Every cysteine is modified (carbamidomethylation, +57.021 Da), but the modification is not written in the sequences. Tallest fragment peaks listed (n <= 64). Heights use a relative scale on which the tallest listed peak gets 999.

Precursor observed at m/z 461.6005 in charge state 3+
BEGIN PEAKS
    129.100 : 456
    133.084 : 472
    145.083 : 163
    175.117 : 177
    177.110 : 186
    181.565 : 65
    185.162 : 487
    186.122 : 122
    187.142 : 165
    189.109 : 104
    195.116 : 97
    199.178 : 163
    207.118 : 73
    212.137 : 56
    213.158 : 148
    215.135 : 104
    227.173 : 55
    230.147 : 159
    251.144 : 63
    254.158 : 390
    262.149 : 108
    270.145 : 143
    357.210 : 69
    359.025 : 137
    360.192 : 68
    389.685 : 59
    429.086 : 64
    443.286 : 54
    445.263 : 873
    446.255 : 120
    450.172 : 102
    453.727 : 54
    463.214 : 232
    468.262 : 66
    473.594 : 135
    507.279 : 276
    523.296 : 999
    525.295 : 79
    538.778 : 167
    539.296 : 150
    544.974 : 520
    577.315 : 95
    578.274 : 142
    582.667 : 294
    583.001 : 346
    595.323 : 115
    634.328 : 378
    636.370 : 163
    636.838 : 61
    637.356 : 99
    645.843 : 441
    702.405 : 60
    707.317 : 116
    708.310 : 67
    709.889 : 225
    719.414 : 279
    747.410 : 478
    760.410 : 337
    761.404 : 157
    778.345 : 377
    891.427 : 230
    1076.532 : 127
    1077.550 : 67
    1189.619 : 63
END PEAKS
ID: RPPPEGLLPRPPG
Chance of being right: 0.99
Mods: none; Intensity explained: 24%; Bond coverage: 7 of 12; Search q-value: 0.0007; Protein: Proline-rich protein 4 (PRR4, Q16378); Position in protein: 48-60; Precursor neutral mass: 1381.780 Da
Annotation:
523.296,y5+
747.410,b7+
254.158,b2+
634.328,b6+
719.414,a7+
636.370,y6+
270.145,y3+
262.149,y5++
577.315,b5+
468.262,y9++

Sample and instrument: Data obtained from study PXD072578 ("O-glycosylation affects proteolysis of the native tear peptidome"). The biological material was derived from Homo sapiens. Sample details: material: tear fluid; extract: endogenous peptides (10 kDa filtrate). There was no protease digestion in this experiment. Instrument: Orbitrap Eclipse, HCD.